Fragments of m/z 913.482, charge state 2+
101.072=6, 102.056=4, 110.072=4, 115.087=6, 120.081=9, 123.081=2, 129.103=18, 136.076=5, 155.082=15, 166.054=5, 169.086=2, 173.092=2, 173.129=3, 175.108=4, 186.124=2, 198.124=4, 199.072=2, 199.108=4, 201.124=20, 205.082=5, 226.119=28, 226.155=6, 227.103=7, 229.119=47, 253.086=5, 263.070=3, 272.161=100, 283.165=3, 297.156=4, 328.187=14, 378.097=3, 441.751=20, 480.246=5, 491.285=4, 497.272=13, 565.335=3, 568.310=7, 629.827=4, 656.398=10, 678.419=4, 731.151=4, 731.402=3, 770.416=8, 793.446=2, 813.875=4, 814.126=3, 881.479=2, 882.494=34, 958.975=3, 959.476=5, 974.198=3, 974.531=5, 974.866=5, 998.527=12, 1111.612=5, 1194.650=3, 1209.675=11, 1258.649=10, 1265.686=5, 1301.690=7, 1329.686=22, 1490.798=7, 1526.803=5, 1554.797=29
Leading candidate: LARNLSDIDLM(+15.99)APQPGV
Reliability: high, 90%
PTMs: oxidation on M11
Elemental formula: C78H132N22O26S
Share of listed intensity explained: 42%
Bond coverage: 7 of 16
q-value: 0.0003
Organism: Mus musculus
Neutral mass: 1824.949 Da
Order not fixed by the main ion series: L1-D7, I8-D9, P13-Q14, G16-V17
Marked peaks:
101.07 → immonium Q
175.11 → y2
272.16 → y3
297.16 → APQ internal
480.25 → y5-NH3
497.27 → y5
568.31 → y6
629.83 → b11^2
770.42 → b7
881.48 → precursor-CH4SO^2
998.53 → b9
1111.61 → b10
1194.65 → b11-CH4SO
1258.65 → b11
1265.69 → b12-CH4SO
1301.69 → a12
1329.69 → b12
1490.80 → b14-CH4SO
1526.80 → a14
1554.80 → b14

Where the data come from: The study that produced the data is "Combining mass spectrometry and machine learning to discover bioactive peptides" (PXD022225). The sample was prepared from Mus musculus. Prep note: protease digestion skipped. Fragmentation = HCD.